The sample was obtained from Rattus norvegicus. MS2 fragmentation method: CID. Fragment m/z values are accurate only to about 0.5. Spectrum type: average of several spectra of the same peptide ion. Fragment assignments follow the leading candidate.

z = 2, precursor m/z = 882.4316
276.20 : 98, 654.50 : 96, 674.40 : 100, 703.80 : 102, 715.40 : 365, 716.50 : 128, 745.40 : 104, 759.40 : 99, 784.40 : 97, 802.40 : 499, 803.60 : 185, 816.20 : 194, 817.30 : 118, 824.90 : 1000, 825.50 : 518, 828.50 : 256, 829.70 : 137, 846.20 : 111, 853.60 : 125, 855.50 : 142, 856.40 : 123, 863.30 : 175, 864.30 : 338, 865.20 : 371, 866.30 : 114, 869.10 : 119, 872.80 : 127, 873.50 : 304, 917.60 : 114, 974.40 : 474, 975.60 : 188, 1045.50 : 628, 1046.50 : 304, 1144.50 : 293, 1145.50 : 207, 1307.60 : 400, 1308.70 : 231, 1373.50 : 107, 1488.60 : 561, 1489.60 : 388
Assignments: y15 2+ = 824.90; y10 = 1045.50; b14 = 1488.60; y7 = 802.40; y9 = 974.40; y12 = 1307.60; b14 M+1 = 1489.60; y6 = 715.40; y10 M+1 = 1046.50; y11 = 1144.50; y12 M+1 = 1308.70; y11 M+1 = 1145.50; y9 M+1 = 975.60; y7 M+1 = 803.60; a8 = 863.30; y8-H2O = 855.50; y6 M+1 = 716.50; b13 = 1373.50; y13 2+ = 703.80; y2 = 276.20; y7-H2O = 784.40; y12 2+ = 654.50
Best candidate: DNQVYVATASPARDEK [0.99]
Chemical formula: C74H118N22O28 | Calculated monoisotopic mass: 1762.8486 Da | Intensity explained: 66% | Source protein: Omega-amidase NIT2 (Nit2, Q497B0) | Species: Rattus norvegicus